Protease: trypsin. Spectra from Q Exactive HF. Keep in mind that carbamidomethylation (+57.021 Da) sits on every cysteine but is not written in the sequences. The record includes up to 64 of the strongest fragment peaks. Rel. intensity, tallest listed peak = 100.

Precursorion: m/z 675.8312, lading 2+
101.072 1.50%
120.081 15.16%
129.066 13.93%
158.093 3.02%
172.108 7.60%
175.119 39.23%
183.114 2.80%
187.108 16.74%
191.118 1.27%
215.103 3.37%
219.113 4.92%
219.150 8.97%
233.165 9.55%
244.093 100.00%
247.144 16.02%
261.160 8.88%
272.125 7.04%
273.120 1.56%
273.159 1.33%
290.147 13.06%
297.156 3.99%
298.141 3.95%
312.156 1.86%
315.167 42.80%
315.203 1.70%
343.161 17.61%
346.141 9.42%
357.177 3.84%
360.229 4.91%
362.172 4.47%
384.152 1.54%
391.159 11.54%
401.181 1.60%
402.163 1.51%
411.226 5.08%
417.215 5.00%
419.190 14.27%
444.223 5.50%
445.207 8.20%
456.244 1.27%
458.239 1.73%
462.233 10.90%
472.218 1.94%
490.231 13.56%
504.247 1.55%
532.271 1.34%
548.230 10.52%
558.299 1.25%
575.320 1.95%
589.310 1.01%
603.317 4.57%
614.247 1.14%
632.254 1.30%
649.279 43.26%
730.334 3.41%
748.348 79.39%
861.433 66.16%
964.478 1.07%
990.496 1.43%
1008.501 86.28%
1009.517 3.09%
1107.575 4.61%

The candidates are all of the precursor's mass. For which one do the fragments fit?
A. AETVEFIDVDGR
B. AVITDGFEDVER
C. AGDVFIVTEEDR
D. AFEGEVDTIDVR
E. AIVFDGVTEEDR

Option C. Matched b and y ions: 1 for A, 1 for B, 14 for C, 2 for D and 7 for E.

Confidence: 99%
What each peak is:
101.07  a(2)
120.08  imm. F
129.07  b(2)
158.09  y(1)-NH3
175.12  y(1)
187.11  int DV-CO
215.10  int DV
219.15  int VF-CO
233.17  int FI-CO
244.09  b(3)
247.14  int VF
261.16  int FI
272.13  int GDV
273.12  y(2)-NH3
290.15  y(2)
315.17  a(4)
343.16  b(4)
360.23  int VFI
362.17  int DVF
401.18  y(3)-H2O
402.16  y(3)-NH3
419.19  y(3)
462.23  a(5)
472.22  b(5)-H2O
490.23  b(5)
548.23  y(4)
575.32  a(6)
603.32  b(6)
632.25  y(5)-NH3
649.28  y(5)
730.33  y(6)-H2O
748.35  y(6)
861.43  y(7)
990.50  y(8)-H2O
1008.50  y(8)
1107.58  y(9)